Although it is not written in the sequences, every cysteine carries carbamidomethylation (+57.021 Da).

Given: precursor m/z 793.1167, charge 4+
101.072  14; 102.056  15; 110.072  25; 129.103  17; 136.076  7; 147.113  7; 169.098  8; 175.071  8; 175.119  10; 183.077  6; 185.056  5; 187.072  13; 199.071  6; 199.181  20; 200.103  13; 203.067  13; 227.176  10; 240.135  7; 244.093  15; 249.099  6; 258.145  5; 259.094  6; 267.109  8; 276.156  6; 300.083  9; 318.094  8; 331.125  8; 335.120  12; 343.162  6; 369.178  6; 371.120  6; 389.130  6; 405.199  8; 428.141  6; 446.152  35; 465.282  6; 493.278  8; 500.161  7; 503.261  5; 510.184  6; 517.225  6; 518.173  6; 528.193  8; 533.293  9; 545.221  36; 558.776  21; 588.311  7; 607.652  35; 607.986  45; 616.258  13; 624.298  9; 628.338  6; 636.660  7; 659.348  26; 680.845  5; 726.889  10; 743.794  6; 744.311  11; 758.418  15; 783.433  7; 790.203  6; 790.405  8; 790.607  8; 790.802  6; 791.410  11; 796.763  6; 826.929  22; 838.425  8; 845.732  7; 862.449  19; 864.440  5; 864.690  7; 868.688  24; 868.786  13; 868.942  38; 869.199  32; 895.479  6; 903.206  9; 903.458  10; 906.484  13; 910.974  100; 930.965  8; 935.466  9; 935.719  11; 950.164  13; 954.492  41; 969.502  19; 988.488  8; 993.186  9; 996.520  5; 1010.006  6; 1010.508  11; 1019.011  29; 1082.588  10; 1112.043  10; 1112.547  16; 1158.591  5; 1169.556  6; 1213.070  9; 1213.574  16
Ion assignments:
imm Q 101.072
imm E 102.056
imm H 110.072
y1-18 129.103
y1 147.113
PA internal 169.098
a2 175.071
b2-18 185.056
GE internal 187.072
LL-28 internal 199.181
AQ internal 200.103
b2 203.067
LL internal 227.176
PAA internal 240.135
DQ internal 244.093
EH-18 internal 249.099
y2-18 258.145
EE internal 259.094
EH internal 267.109
y2 276.156
b3-18 300.083
b3 318.094
SDQ internal 331.125
DQV internal 343.162
PAAE internal 369.178
SDGE internal 389.130
y3 405.199
b4-18 428.141
b4 446.152
a5 517.225
b5-17 528.193
y4 533.293
b5 545.221
y16(3+) 607.652
y16(3+) isotope 607.986
b6 616.258
y17(3+) 636.660
y12(2+) 726.889
b7 744.311
y6 783.433
y13(2+) 791.410
y14(2+) 826.929
y15(2+) 862.449
y16(2+) 910.974
y17(2+) 954.492
y8 969.502
y18-18(2+) 1010.006
y18-17(2+) 1010.508
y18(2+) 1019.011
y9 1082.588
y20(2+) 1112.043
y20(2+) isotope 1112.547
y21(2+) 1169.556
y22(2+) 1213.070
y22(2+) isotope 1213.574
Match: DSDQVAQSDGEESPAAEEQLLGEHIKEEK via the M+1 peak 90%
Molecular formula: C130H206N36O56
Source protein: Protein transport protein Sec31A (SEC31A, O94979)
Residues: 520-548
Organism: Homo sapiens

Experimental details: The biological source of the sample is Homo sapiens. Sample conditions: material: bladder tissue; method: LC-MS/MS, Q Exactive HF. The enzyme used for digestion was trypsin. Dissociation method: HCD.